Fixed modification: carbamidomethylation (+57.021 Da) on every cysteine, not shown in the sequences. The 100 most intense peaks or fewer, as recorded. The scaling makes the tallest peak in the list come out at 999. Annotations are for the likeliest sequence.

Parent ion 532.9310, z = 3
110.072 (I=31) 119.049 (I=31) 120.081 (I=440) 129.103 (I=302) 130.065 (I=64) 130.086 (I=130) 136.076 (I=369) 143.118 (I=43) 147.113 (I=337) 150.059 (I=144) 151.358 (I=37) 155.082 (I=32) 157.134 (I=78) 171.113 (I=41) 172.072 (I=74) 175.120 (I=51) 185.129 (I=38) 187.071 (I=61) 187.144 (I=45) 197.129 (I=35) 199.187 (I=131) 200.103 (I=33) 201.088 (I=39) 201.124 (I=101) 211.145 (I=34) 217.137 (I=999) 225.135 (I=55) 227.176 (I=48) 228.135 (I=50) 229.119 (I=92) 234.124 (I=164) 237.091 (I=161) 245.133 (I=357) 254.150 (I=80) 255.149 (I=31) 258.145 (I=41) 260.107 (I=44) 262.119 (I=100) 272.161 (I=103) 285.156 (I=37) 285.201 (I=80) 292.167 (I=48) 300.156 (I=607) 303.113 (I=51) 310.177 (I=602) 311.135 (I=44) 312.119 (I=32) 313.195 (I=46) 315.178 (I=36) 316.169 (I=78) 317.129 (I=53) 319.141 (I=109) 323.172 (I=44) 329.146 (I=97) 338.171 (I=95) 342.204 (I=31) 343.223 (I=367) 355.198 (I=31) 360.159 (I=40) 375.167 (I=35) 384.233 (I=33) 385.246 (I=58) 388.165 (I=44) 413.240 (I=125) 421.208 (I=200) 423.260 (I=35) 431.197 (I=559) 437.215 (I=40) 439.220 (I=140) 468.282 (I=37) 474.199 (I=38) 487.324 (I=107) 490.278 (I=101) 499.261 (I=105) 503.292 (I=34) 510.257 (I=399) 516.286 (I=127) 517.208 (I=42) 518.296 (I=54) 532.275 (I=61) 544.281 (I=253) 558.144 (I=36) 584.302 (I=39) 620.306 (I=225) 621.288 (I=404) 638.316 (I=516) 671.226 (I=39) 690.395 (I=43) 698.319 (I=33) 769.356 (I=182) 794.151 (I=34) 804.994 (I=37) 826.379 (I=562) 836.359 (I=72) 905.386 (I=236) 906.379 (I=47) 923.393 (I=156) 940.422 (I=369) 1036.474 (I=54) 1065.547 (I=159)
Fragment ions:
217.137: a(2)+
300.156: internal IAD
310.177: y(2)+
826.379: y(7)+
431.197: b(4)+
638.316: y(5)+
621.288: y(5)-NH3+
510.257: y(4)+
136.076: imm(Y)
940.422: y(8)+
245.133: b(2)+
147.113: y(1)+
129.103: y(1)-H2O+
544.281: b(5)+
620.306: y(5)-H2O+
421.208: y(3)-H2O+
769.356: y(6)+
923.393: y(8)-NH3+
439.220: y(3)+
130.086: y(1)-NH3+
516.286: a(5)+
413.240: internal IADL
201.124: internal DL-CO
329.146: internal QAE
229.119: internal DL
316.169: b(3)+
157.134: internal IA-CO
172.072: internal NG
187.071: internal AD
1036.474: y(9)-NH3+
317.129: internal GMQ
303.113: internal NGM
228.135: internal LN
292.167: y(2)-H2O+
227.176: internal LL
388.165: internal GMQA
260.107: internal MQ
311.135: internal QAE-H2O
201.088: internal AE
185.129: internal IA
285.156: internal LNG
200.103: internal QA
342.204: internal DLL
Peptide: MIADLLNGMQAEYK, probability 0.99
Modified residues: none; Molecular formula: C69H113N17O22S2; Cleavages seen: 12 of 13; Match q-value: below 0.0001; Protein match: Pyridine nucleotide-disulfide oxidoreductase (FUT82_17000, A0A0B7GSM5); Position in protein: 308-321; Residues whose order the peaks leave open: M1-I2

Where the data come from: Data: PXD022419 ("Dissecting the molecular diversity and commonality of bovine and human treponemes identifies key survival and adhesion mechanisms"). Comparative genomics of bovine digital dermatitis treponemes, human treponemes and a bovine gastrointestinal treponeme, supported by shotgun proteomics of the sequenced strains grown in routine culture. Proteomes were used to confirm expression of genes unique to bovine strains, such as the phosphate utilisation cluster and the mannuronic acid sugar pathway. Sample conditions: organism: Treponema phagedenis; material: cell pellet. enzyme=trypsin. Measurements were performed with Q Exactive as the instrument.